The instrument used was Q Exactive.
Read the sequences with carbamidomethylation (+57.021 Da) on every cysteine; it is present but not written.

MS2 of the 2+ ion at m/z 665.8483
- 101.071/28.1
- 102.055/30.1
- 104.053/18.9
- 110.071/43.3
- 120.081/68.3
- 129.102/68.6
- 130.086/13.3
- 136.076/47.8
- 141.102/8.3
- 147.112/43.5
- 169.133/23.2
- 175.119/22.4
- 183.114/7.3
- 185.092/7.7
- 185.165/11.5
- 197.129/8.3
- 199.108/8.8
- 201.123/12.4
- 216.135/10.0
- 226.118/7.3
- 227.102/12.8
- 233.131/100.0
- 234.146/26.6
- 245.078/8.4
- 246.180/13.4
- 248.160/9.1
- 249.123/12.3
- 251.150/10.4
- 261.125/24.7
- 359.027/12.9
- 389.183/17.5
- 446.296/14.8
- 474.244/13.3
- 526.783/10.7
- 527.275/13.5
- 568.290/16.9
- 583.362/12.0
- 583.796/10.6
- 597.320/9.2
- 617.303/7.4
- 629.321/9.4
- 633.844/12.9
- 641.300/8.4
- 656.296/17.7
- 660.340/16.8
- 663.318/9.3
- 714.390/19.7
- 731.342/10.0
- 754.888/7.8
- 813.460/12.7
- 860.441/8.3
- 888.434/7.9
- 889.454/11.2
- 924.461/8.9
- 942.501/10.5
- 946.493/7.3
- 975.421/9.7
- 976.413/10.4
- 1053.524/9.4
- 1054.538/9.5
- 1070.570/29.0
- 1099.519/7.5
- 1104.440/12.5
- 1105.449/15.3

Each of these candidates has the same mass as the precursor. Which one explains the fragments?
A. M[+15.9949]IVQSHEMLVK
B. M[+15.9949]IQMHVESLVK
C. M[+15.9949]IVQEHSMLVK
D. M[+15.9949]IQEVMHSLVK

The answer is D.

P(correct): 99%
Identified fragments: a_2+ (233.131), y_1-H2O+ (129.102), y_1+ (147.112), imm. H (110.071), imm. E (102.055), y_9+ (1070.570), imm. Q (101.071), b_2+ (261.125), y_6+ (714.390), imm. M (104.053), b_3+ (389.183), y_4+ (446.296), y_9-NH3++ (527.275), y_2+ (246.180), y_1-NH3+ (130.086), parent-CH4SO++ (633.844), y_7+ (813.460), y_5+ (583.362), y_9-H2O++ (526.783), b_10-H2O++ (583.796), y_8+ (942.501), y_9-NH3+ iso1 (1054.538), y_9-NH3+ (1053.524), b_2-CH4SO+ (197.129), b_5+ (617.303)